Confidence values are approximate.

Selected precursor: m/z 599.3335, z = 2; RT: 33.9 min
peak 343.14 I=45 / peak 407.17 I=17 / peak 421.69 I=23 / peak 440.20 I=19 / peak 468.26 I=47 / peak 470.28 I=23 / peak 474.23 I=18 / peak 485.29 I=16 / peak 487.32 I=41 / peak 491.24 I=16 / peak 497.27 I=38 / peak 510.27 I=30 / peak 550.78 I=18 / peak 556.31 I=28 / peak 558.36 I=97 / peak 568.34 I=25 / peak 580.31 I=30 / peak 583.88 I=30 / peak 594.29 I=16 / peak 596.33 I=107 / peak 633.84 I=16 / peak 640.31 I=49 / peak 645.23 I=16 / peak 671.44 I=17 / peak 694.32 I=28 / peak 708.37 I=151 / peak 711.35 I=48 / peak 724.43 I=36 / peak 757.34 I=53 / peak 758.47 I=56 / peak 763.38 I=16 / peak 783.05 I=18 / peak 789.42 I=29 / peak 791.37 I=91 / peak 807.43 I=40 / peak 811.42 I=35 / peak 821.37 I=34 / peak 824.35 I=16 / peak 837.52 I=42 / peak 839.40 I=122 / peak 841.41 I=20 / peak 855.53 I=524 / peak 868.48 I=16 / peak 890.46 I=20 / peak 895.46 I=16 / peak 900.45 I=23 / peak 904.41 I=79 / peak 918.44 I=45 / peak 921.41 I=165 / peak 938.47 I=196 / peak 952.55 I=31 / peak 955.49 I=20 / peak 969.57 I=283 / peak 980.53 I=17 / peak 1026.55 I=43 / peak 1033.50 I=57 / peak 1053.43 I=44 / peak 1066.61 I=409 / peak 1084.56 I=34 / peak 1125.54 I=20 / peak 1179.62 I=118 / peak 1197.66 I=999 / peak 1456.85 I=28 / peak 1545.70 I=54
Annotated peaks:
* 487.32 = y4+
* 558.36 = y5+ +A
* 671.44 = y6+ +L
* 758.47 = y7+ +S
* 855.53 = y8+ +P
* 969.57 = y9+ +N
* 485.29 = y9++
* 1066.61 = y10+ +P
* 343.14 = b3+ +MPN
* 440.20 = b4+ +P
* 640.31 = b6+ +SL
* 711.35 = b7+ +A
* 839.40 = b8+ +Q
* 938.47 = b9+ +V
* 837.52 = y8-H2O+
* 952.55 = y9-NH3+
* 694.32 = b7-NH3+
* 1197.66 = precursor+
* 497.27 = int PSLAQ
* 580.31 = int PNPSLA
* 596.33 = int PSLAQV
Best hit: MPNPSLAQVKI - 99%
PTMs: none
Molecular formula: C53H92N14O15S
Calculated mass: 1196.6587 Da
Species: Homo sapiens

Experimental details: The sample material stems from Homo sapiens. Sample details: material: pleural effusion cells; clinical group: epithelioid malignant pleural mesothelioma; extract: HLA class I peptides (W6/32 immunoprecipitation). Digestion: none; peptides measured without protease treatment. Spectra from Bruker Daltonics timsTOF series.